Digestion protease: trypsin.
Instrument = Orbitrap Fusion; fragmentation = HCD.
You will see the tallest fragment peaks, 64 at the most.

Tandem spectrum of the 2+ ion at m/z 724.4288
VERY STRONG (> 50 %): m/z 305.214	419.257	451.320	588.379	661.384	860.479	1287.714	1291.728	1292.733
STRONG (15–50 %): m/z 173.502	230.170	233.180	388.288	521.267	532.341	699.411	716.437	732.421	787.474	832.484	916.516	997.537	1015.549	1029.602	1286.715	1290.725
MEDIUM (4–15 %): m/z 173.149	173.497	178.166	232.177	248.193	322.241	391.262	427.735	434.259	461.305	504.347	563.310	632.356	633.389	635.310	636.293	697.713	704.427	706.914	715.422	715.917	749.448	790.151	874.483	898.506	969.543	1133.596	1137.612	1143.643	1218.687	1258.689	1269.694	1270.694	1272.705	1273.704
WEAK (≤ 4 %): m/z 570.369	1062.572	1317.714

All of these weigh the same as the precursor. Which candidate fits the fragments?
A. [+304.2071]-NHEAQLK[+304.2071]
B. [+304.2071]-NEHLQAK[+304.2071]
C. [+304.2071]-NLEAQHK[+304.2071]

Option C.

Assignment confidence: confident, 99%
Annotation: [(305.214, "tag ion"), (391.262, "a1+"), (419.257, "b1+"), (451.320, "y1+"), (504.347, "a2+"), (532.341, "b2+"), (570.369, "y2-H2O+"), (588.379, "y2+"), (633.389, "a3+"), (661.384, "b3+"), (699.411, "y3-NH3+"), (704.427, "a4+"), (715.422, "prec-H2O++"), (715.917, "prec-NH3++"), (716.437, "y3+"), (732.421, "b4+"), (787.474, "y4+"), (832.484, "a5+"), (860.479, "b5+"), (898.506, "y5-H2O+"), (916.516, "y5+"), (969.543, "a6+"), (997.537, "b6+"), (1029.602, "y6+")]